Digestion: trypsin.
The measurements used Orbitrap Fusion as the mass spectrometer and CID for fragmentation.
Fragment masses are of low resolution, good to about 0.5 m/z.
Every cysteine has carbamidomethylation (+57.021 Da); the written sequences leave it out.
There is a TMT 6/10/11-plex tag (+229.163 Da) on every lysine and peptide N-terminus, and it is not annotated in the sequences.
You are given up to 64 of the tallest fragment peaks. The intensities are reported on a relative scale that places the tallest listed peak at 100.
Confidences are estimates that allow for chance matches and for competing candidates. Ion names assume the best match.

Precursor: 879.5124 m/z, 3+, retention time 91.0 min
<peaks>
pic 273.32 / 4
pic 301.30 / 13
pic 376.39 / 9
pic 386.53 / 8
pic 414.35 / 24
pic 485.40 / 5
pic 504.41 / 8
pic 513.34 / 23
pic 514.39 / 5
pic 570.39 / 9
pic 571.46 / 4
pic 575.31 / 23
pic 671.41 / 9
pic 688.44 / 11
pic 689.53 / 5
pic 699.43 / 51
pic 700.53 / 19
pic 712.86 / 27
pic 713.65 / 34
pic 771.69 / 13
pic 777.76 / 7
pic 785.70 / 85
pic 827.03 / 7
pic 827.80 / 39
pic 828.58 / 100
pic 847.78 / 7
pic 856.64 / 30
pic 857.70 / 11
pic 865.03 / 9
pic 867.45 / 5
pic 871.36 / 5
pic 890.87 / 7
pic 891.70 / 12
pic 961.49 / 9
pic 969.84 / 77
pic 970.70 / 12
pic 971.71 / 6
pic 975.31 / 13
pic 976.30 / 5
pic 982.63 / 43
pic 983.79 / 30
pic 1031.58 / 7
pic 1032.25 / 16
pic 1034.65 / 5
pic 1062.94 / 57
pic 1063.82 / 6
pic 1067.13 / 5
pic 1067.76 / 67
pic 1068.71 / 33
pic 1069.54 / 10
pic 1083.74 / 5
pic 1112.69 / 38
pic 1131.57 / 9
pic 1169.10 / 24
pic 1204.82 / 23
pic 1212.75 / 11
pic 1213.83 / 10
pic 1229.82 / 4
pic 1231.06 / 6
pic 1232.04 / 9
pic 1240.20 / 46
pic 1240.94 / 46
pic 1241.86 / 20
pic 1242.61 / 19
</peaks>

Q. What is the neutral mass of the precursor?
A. It comes to 2635.515 Da, via (m/z − 1.00728) × 3.

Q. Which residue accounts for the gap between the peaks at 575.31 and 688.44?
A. The gap amounts to 113.13; the matching residue is leucine or isoleucine (L/I) at residue mass 113.08.

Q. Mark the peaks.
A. 376.39 [y1] | 504.41 [y2] | 575.31 [y3] | 688.44 [y4] | 856.64 [y6] | 1067.76 [y8] | 712.86 [y9++] | 777.76 [y10++] | 827.80 [y11++] | 969.84 [y14++] | 1062.94 [y16++] | 1169.10 [y18++] | 301.30 [b1] | 414.35 [b2] | 513.34 [b3] | 570.39 [b4] | 699.43 [b5] | 867.45 [b7] | 982.63 [b8] | 1083.74 [b9] | 1212.75 [b10] | 785.70 [b11++] | 975.31 [b15++] | 1031.58 [b16++] | 1067.13 [b17++] | 1131.57 [b18++] | 273.32 [a1] | 485.40 [a3] | 671.41 [y4-NH3 or a5] | 514.39 [b3 iso1] | 571.46 [b4 iso1] | 689.53 [y4 iso1] | 700.53 [b5 iso1] | 857.70 [y6 iso1] | 983.79 [b8 iso1] | 1068.71 [y8 iso1] | 1213.83 [b10 iso1]

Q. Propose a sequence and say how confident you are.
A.
- ALVGEPADTEKPNPALAQK: confident, 99%

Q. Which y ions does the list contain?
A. y1, y2, y3, y4, y6, y8, y9, y10, y11, y14, y16 and y18.

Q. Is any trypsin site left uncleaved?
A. None were missed.

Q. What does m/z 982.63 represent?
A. You are looking at b8 at m/z 982.63, which corresponds to the first 8 residues (ALVGEPAD), charge 1+.